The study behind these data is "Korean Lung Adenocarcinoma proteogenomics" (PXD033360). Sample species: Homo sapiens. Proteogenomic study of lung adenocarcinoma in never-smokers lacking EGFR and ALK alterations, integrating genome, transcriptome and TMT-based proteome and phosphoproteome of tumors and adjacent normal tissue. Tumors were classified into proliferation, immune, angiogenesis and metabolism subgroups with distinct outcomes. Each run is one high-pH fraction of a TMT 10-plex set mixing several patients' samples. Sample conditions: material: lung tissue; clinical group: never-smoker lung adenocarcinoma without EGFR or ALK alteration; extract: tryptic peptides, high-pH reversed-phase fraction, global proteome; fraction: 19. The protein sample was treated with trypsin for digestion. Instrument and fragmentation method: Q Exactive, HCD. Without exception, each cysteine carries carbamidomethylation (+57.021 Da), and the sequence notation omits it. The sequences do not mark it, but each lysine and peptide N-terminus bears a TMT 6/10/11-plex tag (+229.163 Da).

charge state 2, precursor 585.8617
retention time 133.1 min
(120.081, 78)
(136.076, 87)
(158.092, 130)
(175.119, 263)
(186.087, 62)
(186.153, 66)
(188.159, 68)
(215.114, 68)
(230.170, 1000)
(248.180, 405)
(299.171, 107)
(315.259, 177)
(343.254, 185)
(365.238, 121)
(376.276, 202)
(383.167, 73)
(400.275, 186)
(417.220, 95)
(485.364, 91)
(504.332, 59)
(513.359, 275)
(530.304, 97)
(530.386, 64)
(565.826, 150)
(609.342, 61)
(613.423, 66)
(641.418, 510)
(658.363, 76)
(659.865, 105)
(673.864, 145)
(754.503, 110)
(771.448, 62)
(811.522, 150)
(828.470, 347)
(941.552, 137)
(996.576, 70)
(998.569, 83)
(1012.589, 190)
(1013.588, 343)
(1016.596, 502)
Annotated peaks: 175.12 (y1), 417.22 (y4), 530.30 (y5), 658.36 (y6), 771.45 (y7), 828.47 (y8), 343.25 (b1), 400.28 (b2), 513.36 (b3), 641.42 (b4), 754.50 (b5), 811.52 (b6), 158.09 (y1-NH3), 215.11 (y2-NH3), 315.26 (a1), 485.36 (a3), 613.42 (a4), 299.17 (GLQ internal), 230.17 (cleaved tag)
Best candidate: LGLQLGQGR
Match confidence: confident
Modifications: only the fixed ones | Molecular formula: C48[13C]4H92N15[15N]O14 | Intensity explained: 57% | Cleavages seen: 7 of 8 | From protein: 3'-5' exoribonuclease HELZ2 (HELZ2, Q9BYK8) | Residues: 514-522 | Protein's organism: Homo sapiens | Stretches of unproven order: Q7-G8